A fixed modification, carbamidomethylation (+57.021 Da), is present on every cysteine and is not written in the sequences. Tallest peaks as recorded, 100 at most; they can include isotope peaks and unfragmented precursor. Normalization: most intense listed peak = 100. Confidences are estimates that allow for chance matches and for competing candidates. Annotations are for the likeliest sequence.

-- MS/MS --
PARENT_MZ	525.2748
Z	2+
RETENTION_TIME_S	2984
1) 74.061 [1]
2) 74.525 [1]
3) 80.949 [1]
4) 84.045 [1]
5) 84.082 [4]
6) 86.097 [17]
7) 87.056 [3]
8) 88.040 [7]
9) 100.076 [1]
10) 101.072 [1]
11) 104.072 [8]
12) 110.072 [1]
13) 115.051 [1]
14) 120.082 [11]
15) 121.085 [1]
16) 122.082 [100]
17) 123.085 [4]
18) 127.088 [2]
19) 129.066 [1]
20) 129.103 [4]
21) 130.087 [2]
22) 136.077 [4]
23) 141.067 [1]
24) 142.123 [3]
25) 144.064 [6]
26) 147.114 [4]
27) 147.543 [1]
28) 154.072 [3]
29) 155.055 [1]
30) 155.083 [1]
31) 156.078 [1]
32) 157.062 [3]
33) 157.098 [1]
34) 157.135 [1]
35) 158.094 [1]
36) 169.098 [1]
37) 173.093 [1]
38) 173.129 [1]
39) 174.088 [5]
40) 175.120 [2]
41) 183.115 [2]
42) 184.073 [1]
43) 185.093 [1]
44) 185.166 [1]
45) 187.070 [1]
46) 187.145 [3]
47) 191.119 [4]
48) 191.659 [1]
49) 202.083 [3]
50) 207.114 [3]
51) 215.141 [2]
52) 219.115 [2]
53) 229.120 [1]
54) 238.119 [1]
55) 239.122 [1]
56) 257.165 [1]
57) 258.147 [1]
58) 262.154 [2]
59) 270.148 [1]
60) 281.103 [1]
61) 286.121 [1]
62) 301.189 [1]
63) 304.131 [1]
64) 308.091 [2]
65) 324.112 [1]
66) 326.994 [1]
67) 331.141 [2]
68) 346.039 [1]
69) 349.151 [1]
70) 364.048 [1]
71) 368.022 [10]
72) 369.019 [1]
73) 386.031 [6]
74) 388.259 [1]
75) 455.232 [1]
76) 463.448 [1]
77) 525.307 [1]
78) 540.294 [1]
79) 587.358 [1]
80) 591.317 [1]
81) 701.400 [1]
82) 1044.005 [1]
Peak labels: 147.114 y1 +K | 388.259 y3 +LQ | 587.358 y5 +AQ | 701.400 y6 +N | 202.083 b2 +NS | 349.151 b3 +F | 129.103 y1-H2O | 130.087 y1-NH3 | 258.147 y2-NH3 | 184.073 b2-H2O | 331.141 b3-H2O | 87.056 a1 | 174.088 a2 | 84.045 Q-NH3 immonium | 84.082 K-NH3 immonium | 86.097 L/I immonium | 101.072 Q immonium | 120.082 F immonium | 121.085 F immonium 13C
Proposed sequence: NSFNAQLQK
Certainty: 90%
PTMs: none
Formula: C45H72N14O15
Calculated monoisotopic mass: 1048.5302 Da
Mass error: +4.7 ppm
Bond coverage: 5 of 8
Measured neutral mass: 1048.535 Da

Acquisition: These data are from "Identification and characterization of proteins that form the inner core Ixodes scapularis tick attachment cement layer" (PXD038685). Species in the dataset: Ixodes scapularis and Oryctolagus cuniculus. Sample conditions: extract: urea protein extract, trypsin digest. The peptides result from digestion with trypsin. Instrument | Q Exactive HF.